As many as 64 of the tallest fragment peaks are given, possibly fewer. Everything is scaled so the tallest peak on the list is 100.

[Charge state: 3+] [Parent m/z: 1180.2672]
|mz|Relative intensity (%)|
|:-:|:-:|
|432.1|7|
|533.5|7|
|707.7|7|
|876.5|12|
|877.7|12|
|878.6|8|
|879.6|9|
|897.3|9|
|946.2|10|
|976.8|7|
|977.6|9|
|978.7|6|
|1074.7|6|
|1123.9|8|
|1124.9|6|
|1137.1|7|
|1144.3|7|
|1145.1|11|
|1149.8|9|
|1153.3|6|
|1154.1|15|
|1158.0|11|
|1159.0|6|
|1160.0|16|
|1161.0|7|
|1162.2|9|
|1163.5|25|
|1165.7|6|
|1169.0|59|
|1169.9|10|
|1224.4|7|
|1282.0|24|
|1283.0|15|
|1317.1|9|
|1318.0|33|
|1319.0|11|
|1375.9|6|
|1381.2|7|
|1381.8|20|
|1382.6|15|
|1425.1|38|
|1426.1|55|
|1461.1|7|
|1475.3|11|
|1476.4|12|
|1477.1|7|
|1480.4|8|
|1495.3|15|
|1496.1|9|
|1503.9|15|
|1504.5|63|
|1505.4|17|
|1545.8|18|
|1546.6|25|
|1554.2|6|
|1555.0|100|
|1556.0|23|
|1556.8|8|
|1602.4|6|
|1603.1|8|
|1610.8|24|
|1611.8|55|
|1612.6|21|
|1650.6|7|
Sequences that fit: {"(+57.02)-NM(+15.99)ITGTSQADC(+57.02)AVLIVAAGVGEFEAGISKNGQTR": "35%", "other": "65%"}
Peak labels: y28++ 1425.1, y25++ 1282.0, y32++ 1610.8, y31-NH3++ or y31-H2O++ 1545.8, y30++ 1503.9, y29++ 1475.3, y19++ 946.2, b9 977.6, y26++ 1317.1, y27++ 1381.2, b3 432.1, y23++ 1144.3, y31++ 1554.2, b9 13C 978.7

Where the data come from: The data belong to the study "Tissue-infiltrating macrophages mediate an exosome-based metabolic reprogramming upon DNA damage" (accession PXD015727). The sample is from Mus musculus. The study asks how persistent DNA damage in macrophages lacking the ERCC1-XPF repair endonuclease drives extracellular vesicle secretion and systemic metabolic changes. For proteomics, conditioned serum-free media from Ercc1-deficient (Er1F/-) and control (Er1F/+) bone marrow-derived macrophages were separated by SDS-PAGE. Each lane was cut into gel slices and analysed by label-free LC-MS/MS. Experimental condition: run type: fraction series; material: bone marrow-derived macrophage conditioned medium; medium: serum-free medium; time: 24 hours culture; extract: SDS-PAGE gel slices, in-gel trypsin digest. The sample was digested using trypsin. Measurements were performed with LTQ Orbitrap as the instrument. MS2 resolution: low (0.5 m/z tolerance).